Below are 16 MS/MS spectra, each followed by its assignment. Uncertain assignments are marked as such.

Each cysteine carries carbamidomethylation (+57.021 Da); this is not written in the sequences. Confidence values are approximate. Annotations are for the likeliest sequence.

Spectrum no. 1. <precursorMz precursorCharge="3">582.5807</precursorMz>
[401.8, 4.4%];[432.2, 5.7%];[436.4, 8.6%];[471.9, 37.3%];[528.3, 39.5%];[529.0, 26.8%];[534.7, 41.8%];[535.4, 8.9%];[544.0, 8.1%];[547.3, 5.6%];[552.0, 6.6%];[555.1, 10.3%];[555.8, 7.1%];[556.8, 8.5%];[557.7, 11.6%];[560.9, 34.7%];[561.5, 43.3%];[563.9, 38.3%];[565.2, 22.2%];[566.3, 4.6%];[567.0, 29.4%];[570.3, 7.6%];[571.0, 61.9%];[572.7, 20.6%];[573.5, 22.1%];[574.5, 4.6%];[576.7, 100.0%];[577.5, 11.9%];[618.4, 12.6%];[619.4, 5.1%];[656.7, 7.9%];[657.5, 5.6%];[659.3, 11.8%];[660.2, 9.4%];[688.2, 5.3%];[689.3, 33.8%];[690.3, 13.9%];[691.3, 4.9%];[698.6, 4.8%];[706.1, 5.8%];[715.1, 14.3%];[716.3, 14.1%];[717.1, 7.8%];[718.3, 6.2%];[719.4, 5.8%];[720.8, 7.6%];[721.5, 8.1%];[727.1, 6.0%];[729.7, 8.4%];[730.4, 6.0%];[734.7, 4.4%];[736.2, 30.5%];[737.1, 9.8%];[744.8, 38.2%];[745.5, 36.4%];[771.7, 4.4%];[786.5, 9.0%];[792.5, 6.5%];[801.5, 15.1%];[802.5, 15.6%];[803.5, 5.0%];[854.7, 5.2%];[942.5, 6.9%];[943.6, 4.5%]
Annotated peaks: none
Proposed sequence: unknown

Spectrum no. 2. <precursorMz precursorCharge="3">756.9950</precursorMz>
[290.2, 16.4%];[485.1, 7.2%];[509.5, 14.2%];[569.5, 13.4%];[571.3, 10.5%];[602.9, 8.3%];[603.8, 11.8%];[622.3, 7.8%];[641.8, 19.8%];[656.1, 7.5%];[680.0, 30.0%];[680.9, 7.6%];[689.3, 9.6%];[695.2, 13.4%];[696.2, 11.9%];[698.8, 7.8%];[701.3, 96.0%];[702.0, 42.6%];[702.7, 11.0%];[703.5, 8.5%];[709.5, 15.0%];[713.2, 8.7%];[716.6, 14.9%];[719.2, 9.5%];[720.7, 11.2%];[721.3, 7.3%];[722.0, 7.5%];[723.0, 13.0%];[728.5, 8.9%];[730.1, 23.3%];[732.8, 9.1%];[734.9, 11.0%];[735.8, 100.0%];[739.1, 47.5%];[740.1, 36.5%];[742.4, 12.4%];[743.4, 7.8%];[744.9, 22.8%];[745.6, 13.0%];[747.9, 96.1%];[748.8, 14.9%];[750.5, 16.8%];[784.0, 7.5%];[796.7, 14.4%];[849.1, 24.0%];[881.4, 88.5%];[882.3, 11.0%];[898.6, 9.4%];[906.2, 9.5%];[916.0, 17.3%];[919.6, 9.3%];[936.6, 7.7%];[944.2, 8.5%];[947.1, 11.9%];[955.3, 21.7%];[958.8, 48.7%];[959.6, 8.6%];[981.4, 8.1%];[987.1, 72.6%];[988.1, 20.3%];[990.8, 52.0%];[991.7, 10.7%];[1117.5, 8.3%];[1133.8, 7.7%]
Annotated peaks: none
Proposed sequence: unassigned

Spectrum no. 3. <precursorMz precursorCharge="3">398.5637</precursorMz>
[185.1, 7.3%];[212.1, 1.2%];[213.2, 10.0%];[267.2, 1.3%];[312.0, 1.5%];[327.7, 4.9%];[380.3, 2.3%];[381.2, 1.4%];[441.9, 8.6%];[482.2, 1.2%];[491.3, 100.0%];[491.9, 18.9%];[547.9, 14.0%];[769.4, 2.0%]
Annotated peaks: none
Proposed sequence: unassigned

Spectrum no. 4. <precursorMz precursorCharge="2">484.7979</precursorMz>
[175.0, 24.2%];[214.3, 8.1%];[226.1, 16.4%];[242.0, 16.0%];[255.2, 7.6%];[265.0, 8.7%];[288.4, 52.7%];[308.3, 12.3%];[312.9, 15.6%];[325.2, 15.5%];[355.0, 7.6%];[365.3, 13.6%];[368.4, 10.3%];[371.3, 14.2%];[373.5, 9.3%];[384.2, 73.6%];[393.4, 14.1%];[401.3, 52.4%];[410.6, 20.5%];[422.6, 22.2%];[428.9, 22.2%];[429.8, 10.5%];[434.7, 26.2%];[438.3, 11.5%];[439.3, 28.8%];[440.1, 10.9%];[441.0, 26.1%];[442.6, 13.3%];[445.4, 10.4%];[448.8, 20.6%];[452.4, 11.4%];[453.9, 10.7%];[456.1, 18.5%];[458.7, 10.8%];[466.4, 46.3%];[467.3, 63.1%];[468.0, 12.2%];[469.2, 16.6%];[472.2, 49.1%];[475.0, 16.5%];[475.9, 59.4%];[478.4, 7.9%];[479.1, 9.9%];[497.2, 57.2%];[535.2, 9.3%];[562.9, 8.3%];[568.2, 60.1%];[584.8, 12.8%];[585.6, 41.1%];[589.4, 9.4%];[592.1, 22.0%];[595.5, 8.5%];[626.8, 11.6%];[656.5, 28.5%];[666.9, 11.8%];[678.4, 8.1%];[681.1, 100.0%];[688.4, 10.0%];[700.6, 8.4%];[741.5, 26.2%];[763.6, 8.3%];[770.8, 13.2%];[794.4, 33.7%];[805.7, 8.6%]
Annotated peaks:
175.0	y1
288.4	y2
371.3	y6++
401.3	y3
438.3	b4-NH3
475.9	precursor-H2O++
568.2	b5
741.5	y6
794.4	b7
Proposed sequence: LNQVP[Oxidation]ILR
Assignment confidence: uncertain, 50%
Alternative assignments: LKDPNIIR (outside chance, 30%)

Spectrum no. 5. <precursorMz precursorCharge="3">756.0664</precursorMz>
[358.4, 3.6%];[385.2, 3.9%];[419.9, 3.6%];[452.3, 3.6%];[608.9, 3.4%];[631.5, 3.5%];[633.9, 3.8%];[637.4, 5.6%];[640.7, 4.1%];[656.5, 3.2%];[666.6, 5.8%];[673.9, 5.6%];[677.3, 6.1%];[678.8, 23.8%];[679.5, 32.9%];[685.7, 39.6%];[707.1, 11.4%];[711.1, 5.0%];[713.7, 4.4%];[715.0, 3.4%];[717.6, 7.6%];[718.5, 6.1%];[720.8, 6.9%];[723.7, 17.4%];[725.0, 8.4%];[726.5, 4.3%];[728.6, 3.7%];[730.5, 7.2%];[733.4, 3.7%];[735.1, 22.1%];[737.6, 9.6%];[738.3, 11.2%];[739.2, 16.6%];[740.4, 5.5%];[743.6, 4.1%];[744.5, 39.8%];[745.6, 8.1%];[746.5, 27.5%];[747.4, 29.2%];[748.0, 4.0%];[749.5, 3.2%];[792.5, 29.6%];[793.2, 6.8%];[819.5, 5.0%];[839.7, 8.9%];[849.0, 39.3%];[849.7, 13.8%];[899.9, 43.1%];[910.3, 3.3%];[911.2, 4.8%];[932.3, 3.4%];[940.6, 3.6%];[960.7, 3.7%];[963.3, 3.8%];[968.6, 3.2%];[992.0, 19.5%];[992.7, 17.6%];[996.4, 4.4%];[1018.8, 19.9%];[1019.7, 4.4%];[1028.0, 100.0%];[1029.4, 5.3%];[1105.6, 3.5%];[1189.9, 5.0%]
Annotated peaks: none
Proposed sequence: unidentified

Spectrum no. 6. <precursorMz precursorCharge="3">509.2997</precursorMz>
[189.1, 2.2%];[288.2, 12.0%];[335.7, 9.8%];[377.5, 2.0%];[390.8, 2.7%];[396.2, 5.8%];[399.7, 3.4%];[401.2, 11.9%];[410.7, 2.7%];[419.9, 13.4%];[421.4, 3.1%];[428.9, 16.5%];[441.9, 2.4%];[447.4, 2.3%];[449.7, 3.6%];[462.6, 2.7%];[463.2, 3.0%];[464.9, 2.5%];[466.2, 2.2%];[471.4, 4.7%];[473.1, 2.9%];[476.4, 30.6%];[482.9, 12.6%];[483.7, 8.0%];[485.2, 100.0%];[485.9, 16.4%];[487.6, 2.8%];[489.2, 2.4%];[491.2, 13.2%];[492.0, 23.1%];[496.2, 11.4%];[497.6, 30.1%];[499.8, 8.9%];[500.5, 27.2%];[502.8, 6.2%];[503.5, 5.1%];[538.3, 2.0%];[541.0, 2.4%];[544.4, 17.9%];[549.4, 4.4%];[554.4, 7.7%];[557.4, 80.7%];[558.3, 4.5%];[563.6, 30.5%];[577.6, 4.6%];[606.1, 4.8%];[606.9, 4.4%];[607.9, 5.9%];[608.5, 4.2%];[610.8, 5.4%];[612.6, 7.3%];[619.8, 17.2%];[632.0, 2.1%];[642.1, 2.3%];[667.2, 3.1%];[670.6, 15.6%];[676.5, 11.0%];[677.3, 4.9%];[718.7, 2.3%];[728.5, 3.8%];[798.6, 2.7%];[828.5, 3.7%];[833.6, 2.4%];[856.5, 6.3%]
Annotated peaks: none
Proposed sequence: no confident match

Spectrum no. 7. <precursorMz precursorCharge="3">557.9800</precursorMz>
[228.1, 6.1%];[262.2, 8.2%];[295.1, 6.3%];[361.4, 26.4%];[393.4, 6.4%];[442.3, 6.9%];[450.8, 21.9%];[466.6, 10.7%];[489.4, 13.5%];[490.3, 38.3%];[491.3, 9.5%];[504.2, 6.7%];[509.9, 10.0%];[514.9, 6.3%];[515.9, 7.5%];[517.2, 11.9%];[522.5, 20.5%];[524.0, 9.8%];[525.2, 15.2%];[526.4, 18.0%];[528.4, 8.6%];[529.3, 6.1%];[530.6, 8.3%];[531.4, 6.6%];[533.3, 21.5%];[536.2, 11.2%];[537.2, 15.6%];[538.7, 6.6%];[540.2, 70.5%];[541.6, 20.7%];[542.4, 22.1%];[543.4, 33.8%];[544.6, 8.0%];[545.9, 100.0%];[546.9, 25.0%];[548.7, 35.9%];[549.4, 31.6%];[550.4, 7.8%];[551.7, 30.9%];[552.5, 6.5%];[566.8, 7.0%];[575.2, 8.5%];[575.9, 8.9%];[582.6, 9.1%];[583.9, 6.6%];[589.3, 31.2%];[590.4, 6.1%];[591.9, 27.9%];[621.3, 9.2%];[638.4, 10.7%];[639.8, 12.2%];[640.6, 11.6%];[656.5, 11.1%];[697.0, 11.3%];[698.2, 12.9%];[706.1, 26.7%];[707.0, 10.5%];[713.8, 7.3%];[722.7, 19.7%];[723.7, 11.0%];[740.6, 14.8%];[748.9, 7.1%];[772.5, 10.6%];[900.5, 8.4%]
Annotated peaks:
262.2	y2
295.1	y5++
393.4	y7-H2O++
450.8	y8++
490.3	y4
491.3	y4 13C
542.4	b10++
589.3	y5
590.4	y5 13C
591.9	b11++
656.5	b12++
706.1	b13++ or y13-H2O++
740.6	b14-H2O++
772.5	b7
900.5	y8
Proposed sequence: K[Oxidation]VP[Oxidation]QVSTPTLVEVSR
Assignment confidence: secure, 98%
Chemical formula: C72H126N20O25
Error: -1.3 ppm
Source protein: Albumin (ALB, P02768)

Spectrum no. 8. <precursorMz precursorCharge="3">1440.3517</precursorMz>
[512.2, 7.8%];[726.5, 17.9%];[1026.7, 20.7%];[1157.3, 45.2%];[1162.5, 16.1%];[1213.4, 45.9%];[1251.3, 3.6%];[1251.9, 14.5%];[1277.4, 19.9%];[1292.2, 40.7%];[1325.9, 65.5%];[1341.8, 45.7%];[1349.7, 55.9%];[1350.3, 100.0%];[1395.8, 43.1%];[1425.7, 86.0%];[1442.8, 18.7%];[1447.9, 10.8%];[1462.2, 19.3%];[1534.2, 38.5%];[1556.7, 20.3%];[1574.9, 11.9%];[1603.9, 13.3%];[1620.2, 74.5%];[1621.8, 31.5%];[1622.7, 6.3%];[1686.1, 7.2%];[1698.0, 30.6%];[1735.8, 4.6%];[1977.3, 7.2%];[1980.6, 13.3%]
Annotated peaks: none
Proposed sequence: none found

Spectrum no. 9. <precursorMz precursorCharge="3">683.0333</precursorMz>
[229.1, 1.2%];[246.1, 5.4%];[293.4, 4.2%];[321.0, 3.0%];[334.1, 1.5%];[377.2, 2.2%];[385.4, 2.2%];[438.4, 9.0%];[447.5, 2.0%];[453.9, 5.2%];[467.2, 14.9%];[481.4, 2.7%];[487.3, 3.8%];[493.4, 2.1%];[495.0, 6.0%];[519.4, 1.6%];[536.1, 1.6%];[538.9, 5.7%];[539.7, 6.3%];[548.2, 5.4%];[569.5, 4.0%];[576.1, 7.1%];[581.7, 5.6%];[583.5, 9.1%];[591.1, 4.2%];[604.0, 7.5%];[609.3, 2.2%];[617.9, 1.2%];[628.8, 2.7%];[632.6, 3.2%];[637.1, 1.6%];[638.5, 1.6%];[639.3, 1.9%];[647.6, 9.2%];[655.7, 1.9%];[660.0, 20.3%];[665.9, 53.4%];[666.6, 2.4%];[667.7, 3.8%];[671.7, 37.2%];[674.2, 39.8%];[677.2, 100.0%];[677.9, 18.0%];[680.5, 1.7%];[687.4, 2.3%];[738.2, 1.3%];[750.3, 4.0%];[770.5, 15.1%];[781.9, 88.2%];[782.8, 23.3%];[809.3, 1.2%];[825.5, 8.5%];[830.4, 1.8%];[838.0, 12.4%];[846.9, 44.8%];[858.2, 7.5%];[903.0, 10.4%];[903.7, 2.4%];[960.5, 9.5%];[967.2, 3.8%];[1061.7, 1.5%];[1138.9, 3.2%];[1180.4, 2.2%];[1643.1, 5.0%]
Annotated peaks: none
Proposed sequence: unknown

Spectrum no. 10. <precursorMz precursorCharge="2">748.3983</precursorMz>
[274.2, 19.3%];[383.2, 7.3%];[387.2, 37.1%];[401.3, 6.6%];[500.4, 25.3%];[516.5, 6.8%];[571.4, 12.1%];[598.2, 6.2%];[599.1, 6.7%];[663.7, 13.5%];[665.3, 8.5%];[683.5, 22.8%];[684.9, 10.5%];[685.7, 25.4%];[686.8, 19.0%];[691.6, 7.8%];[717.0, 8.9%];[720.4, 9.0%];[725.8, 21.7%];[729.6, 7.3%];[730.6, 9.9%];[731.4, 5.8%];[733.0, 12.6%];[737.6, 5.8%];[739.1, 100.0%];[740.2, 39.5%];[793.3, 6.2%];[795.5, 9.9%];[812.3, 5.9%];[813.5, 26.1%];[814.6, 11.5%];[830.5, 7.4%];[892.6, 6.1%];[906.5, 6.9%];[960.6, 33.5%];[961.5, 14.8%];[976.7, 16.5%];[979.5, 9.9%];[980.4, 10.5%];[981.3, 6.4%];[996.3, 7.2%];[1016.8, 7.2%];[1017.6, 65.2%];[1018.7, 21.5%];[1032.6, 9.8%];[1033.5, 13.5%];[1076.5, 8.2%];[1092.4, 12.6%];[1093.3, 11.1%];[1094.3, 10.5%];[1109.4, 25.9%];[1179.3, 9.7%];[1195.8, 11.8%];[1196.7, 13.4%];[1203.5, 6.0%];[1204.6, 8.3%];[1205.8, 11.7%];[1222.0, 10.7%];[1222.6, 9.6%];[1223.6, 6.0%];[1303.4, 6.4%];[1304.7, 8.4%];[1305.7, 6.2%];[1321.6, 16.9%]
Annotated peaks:
387.2	b4
500.4	y4 or b5
571.4	y5 or b6
739.1	precursor-H2O++
979.5	b10-NH3 or y9-NH3
1304.7	b13-NH3
1305.7	b13-NH3 13C
1321.6	b13
Proposed sequence: ISGEIATRPAPP[Oxidation]DR
Assignment confidence: uncertain, 55%
Alternative assignments: ISGEIATRPAP[Oxidation]PDR (outside chance, 30%); ISGEIATRP[Oxidation]APPDR (outside chance, 10%)
Source protein: Cadherin-23 (CDH23, Q9H251)

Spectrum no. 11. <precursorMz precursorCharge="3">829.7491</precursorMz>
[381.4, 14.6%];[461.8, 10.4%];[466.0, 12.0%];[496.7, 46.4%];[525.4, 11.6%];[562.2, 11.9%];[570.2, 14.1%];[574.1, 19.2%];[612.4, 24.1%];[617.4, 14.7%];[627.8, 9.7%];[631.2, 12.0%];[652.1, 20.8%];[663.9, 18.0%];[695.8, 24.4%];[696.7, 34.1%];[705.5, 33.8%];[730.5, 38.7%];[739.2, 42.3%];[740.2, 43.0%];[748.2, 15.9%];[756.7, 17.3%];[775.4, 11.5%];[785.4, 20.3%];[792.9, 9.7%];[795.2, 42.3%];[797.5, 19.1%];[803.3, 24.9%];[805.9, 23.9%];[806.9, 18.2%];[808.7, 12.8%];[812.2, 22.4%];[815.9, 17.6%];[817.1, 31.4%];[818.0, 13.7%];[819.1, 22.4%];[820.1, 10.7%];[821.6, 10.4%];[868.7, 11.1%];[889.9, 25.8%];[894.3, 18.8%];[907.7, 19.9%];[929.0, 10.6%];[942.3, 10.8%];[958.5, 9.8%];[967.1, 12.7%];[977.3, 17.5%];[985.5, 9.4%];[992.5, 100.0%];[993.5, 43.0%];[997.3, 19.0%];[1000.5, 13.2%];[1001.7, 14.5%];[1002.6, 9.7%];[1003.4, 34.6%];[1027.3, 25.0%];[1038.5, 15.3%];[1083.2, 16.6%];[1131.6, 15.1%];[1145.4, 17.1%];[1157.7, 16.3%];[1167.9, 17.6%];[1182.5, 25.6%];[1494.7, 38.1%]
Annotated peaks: none
Proposed sequence: no reliable match

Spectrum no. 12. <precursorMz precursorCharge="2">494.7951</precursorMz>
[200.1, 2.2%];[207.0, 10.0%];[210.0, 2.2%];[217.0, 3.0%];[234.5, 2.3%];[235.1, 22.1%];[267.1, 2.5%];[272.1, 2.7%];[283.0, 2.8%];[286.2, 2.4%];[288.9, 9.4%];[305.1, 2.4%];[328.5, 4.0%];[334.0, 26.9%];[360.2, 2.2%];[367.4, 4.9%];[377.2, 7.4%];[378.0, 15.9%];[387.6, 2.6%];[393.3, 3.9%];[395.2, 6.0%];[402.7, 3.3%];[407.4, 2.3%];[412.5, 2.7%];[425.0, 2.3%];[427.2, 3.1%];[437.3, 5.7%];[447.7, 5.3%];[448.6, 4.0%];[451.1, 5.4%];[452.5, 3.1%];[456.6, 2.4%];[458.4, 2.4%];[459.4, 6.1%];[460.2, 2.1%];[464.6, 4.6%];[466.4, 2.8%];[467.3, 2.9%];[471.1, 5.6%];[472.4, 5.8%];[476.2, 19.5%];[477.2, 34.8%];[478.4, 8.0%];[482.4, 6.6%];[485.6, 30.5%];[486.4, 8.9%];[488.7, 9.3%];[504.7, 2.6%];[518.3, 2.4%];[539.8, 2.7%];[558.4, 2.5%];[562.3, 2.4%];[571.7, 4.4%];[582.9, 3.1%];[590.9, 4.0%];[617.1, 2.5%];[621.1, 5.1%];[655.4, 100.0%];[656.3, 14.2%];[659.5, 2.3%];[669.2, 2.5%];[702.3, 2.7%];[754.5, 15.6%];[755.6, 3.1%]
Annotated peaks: none
Proposed sequence: none found

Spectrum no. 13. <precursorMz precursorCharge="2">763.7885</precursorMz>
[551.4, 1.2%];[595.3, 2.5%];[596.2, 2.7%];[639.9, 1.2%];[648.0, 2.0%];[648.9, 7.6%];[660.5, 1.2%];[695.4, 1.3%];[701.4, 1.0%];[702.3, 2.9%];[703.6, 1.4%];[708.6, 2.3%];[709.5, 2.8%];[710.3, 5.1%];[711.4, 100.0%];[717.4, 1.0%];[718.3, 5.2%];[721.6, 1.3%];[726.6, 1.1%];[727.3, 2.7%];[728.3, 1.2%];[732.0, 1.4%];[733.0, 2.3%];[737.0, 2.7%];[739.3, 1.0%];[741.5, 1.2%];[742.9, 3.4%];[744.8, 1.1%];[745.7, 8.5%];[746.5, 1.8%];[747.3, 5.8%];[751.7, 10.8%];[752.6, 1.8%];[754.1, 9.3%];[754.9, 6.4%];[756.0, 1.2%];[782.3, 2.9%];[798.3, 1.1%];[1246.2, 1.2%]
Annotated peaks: none
Proposed sequence: unassigned

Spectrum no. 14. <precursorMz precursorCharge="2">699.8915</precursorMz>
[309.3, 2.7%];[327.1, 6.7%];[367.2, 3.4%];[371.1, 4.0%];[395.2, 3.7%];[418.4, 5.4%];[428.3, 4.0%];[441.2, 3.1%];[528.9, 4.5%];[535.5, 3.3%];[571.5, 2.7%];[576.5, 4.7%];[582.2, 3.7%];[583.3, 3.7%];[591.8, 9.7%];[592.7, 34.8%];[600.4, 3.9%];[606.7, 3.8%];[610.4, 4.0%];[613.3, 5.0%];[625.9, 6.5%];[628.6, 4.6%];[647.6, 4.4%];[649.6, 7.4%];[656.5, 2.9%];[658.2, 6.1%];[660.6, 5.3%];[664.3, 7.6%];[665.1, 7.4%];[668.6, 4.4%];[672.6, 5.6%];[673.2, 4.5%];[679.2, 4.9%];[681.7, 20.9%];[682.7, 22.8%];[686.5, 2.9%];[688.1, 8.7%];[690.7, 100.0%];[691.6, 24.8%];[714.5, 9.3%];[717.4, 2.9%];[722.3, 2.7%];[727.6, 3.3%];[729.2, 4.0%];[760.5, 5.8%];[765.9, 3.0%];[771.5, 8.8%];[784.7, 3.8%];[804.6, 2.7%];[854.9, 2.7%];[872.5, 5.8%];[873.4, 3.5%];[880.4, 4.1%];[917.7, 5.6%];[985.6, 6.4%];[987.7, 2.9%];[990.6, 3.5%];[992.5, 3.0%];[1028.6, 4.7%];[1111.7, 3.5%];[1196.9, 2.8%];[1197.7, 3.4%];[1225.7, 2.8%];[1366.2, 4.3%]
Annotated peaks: none
Proposed sequence: no reliable match

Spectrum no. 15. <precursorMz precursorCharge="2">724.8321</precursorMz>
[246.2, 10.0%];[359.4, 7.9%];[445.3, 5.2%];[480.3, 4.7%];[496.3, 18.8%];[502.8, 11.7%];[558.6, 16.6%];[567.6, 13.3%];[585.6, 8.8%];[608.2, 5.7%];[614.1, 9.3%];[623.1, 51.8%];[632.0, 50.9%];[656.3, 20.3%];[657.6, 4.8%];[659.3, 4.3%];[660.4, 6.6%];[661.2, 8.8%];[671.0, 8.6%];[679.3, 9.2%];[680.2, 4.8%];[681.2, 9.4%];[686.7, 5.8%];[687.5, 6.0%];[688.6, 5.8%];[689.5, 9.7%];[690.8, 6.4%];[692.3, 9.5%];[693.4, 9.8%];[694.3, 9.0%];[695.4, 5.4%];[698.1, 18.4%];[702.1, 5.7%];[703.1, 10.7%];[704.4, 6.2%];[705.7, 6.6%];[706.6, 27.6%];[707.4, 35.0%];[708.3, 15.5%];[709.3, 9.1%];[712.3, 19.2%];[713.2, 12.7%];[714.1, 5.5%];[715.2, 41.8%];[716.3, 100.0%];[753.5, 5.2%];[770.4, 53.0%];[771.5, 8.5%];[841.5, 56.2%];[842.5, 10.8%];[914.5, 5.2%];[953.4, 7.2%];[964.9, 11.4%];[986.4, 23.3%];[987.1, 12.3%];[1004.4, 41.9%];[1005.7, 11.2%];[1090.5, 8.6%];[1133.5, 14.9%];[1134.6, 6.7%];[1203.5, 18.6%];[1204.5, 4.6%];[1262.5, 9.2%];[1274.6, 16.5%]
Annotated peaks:
246.2	y2
359.4	y3
445.3	b4
496.3	y4
502.8	y8++
567.6	y9++
608.2	b5
632.0	y10++
656.3	y5
661.2	b6-H2O
679.3	b6
680.2	b6 13C
716.3	precursor-H2O++
753.5	y6-NH3
770.4	y6
771.5	y6 13C
841.5	y7
842.5	y7 13C
953.4	b8
986.4	y8-H2O
1004.4	y8
1090.5	b9
1133.5	y9
1134.6	y9 13C
1203.5	b10
1204.5	b10 13C
1262.5	y10
1274.6	b11
Proposed sequence: SVEEYANCHLAR
Assignment confidence: secure, 99%
Chemical formula: C60H93N19O21S
Error: -1.2 ppm

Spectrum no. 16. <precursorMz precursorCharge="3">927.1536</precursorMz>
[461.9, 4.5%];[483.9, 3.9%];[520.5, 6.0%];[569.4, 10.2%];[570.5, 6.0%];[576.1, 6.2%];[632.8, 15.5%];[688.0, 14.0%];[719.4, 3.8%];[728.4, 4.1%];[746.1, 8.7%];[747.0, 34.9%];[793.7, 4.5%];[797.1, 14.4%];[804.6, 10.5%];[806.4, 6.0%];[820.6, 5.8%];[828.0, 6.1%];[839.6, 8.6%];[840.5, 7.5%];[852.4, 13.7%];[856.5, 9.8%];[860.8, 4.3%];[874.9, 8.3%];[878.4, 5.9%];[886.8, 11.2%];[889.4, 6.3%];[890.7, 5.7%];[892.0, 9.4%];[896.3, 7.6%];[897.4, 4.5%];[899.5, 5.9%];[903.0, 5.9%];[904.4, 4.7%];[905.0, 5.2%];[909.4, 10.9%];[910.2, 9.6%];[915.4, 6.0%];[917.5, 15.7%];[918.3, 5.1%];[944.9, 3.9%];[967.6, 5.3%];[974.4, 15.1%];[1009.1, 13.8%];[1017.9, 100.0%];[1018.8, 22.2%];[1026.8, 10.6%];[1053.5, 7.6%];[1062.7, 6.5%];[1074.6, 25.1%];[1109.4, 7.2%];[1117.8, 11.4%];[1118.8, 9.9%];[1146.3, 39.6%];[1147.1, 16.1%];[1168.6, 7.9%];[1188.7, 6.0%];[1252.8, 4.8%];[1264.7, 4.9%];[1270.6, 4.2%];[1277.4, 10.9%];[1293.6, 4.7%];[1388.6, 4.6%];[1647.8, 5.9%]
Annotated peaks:
483.9	y8++
632.8	y11++
728.4	b7-H2O
747.0	y13++
909.4	y7
917.5	y16++
974.4	y17++
1017.9	y18++
1117.8	y20++
1146.3	y21++
1188.7	b11
1277.4	y23++
1388.6	b13
Proposed sequence: LLDFGSLSNLQVTQPTVGM[Oxidation]NFKTPR
Assignment confidence: favoured, 70%
Alternative assignments: LLDFGSLSNLQVTQPTVGMNFKTP[Oxidation]R (outside chance, 20%); LLDFGSLSNLQVTQP[Oxidation]TVGMNFKTPR (outside chance, 10%)
Source protein: Small ribosomal subunit protein eS17 (RPS17, P08708)

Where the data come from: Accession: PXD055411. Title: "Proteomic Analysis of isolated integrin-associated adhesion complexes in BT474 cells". Taxonomy: Homo sapiens. Data acquired on LTQ FT. Fragment m/z values are accurate only to about 0.5.